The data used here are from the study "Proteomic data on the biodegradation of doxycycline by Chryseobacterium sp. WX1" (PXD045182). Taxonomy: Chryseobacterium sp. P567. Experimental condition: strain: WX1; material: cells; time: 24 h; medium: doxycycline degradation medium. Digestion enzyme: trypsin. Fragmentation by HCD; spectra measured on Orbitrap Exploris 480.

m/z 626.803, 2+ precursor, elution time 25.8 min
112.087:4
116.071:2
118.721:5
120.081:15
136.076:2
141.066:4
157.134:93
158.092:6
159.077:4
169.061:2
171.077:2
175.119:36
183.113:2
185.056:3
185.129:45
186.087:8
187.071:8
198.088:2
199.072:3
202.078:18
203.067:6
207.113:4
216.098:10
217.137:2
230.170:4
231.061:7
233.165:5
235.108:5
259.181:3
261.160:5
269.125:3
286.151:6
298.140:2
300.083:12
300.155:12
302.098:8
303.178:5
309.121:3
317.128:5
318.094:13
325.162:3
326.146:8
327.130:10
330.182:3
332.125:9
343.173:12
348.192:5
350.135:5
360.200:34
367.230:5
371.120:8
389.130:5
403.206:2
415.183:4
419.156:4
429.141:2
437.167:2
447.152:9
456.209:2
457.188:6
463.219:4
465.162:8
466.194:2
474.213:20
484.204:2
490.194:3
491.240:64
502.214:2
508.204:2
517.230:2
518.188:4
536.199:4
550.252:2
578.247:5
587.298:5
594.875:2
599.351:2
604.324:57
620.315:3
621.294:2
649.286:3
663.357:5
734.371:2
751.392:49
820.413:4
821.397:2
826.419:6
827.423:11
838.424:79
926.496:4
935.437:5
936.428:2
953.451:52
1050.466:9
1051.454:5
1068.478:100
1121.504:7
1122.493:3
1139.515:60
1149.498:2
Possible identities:
- LADDSFIMGQR [0.99]
Theoretical neutral mass: 1251.5918 Da
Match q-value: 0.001
Peaks accounted for: 1068.478 = y9, 157.134 = a2, 838.424 = y7, 491.240 = y4, 1139.515 = y10, 604.324 = y5, 953.451 = y8, 751.392 = y6, 185.129 = b2, 175.119 = y1, 360.200 = y3, 474.213 = y4-NH3, 120.081 = immonium F, 318.094 = internal DDS, 343.173 = y3-NH3, 300.083 = internal DDS-H2O, 300.155 = b3, 332.125 = internal DSF-H2O, 1050.466 = y9-H2O, 302.098 = internal ADD, 187.071 = internal AD, 465.162 = internal DDSF, 186.087 = internal GQ, 1121.504 = y10-H2O, 231.061 = internal DD, 158.092 = y1-NH3, 203.067 = internal DS, 286.151 = y2-NH3, 235.108 = internal SF, 348.192 = internal SFI, 935.437 = y8-H2O, 587.298 = y5-NH3, 261.160 = internal FI, 317.128 = internal MGQ, 233.165 = internal FI-CO, 303.178 = y2, 350.135 = internal DSF, 389.130 = internal ADDS, 1051.454 = y9-NH3, 415.183 = b4, 463.219 = internal DSFI, 159.077 = internal AD-CO, 820.413 = y7-H2O, 112.087 = immonium R-NH3, 207.113 = internal SF-CO, 330.182 = internal SFI-H2O, 185.056 = internal DS-H2O, 1122.493 = y10-NH3, 649.286 = b6, 484.204 = b5-H2O, 502.214 = b5, 936.428 = y8-NH3, 821.397 = y7-NH3, 734.371 = y6-NH3